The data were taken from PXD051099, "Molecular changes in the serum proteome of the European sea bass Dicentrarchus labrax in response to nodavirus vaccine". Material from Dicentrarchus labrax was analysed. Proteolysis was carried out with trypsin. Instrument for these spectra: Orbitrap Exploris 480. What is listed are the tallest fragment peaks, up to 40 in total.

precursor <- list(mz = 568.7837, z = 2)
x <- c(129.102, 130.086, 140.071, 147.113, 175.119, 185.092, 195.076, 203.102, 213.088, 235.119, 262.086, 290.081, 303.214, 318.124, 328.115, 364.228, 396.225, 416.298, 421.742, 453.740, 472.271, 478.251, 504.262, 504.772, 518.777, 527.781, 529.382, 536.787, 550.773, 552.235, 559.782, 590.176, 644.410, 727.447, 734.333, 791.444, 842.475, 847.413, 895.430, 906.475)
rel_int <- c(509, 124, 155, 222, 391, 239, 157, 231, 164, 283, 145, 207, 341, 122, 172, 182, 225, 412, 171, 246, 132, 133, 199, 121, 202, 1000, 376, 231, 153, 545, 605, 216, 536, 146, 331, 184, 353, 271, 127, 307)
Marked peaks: {"y1-H2O": 129.102, "y1-NH3": 130.086, "y1": 147.113, "a2": 203.102, "b2-H2O": 213.088, "y2": 303.214, "b3-H2O": 328.115, "y6-CH4SO(2+)": 364.228, "y6(2+)": 396.225, "y3": 416.298, "y7-CH4SO(2+)": 421.742, "y7(2+)": 453.740, "y8(2+)": 504.262, "y4": 529.382, "parent-CH4SO(2+)": 536.787, "parent-H2O(2+)": 559.782, "b5-H2O": 590.176, "y5": 644.410, "y6-CH4SO": 727.447, "y6": 791.444, "y7-CH4SO": 842.475, "y7": 906.475}
Assignment: ETDM[Oxidation]DIIRK
Estimated confidence: high, 99%
Alternative assignments: none in contention
Modifications: oxidation on M4
Molecular formula: C46H81N13O18S
Calculated mass: 1135.5543 Da
Mass error: -1.3 ppm
Share of listed intensity explained: 57%
Bonds covered: 8 of 8
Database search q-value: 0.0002
From protein: Serpin peptidase inhibitor, clade G (C1 inhibitor), member 1 (serping1, A0A8C4IUI1)
Position in protein: 92-100
Protein's organism: Dicentrarchus labrax
Neutral mass: 1135.553 Da